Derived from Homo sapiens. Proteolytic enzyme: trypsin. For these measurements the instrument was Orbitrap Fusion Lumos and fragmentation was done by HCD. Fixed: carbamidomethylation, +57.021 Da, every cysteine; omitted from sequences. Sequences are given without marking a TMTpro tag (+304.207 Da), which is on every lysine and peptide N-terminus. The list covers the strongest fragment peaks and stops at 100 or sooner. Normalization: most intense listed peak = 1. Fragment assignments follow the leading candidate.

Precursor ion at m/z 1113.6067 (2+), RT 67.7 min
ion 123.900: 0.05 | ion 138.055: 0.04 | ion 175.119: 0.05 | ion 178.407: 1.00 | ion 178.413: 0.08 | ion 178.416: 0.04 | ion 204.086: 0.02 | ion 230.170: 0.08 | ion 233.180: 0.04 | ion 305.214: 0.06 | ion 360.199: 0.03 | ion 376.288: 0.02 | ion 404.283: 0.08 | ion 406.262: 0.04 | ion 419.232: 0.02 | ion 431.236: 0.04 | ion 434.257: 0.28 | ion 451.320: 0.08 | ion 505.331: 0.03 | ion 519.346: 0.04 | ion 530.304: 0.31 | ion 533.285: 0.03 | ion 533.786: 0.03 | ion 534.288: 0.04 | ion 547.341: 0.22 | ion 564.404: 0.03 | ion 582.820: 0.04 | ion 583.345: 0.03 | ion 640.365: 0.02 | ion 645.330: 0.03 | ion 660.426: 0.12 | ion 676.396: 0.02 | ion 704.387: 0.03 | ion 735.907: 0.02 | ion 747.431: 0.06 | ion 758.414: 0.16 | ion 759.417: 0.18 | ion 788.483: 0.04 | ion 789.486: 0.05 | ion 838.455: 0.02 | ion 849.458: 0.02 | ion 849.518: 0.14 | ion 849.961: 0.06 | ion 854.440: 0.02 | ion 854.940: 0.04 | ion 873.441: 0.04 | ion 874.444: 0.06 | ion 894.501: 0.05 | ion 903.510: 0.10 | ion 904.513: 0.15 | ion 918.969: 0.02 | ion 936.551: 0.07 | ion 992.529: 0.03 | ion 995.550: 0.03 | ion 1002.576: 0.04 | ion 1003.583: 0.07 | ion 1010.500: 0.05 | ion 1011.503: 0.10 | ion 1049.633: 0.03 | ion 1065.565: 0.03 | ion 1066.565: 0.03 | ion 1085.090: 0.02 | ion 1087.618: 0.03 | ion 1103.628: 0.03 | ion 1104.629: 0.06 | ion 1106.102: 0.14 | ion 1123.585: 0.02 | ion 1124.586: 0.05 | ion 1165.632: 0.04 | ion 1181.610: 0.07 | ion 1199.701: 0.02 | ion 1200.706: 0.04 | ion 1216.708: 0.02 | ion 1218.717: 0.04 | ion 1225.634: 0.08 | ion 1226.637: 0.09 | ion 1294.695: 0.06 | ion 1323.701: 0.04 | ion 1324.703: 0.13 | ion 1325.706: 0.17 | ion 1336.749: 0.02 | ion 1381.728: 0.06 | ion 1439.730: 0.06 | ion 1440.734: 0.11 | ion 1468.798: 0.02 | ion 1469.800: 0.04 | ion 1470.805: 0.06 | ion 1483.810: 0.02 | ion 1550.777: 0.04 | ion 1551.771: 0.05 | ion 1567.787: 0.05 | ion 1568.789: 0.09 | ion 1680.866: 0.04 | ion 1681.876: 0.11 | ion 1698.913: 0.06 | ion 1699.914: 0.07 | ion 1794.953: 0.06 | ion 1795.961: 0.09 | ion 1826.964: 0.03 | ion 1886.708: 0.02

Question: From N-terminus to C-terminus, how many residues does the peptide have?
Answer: The peptide has 17 residues.

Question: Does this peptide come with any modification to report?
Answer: No modification to report.

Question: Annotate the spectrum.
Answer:
ion	m/z
y1 +R	175.119
y3 +NA	360.199
y4 +A	431.236
y5 +V	530.304
y6 +D	645.330
y7 +L	758.414
y8 +D	873.441
y9 +H	1010.500
y10 +L	1123.585
y12 +VT	1323.701
b1 +E	434.257
b2 +I	547.341
b3 +I	660.426
b4 +Q	788.483
b5 +D	903.510
b6 +V	1002.576
b7 +T	1103.628
b8 +L	1216.708
b10 +HD	1468.798
b13 +LDV	1795.961
b9-NH3	1336.749
a1	406.262
a2	519.346
tag ion	305.214
b10 13C	1469.800
b10 13C2	1470.805

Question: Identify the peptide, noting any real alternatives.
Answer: EIIQDVTLHDLDVANAR
Estimated probability: 0.99
Close rivals: none in contention

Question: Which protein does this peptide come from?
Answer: RuvB-like 1 (RUVBL1, Q9Y265), residues 233 to 249.

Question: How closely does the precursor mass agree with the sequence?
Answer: Theory gives m/z 1113.6061; the error is then +0.5 ppm.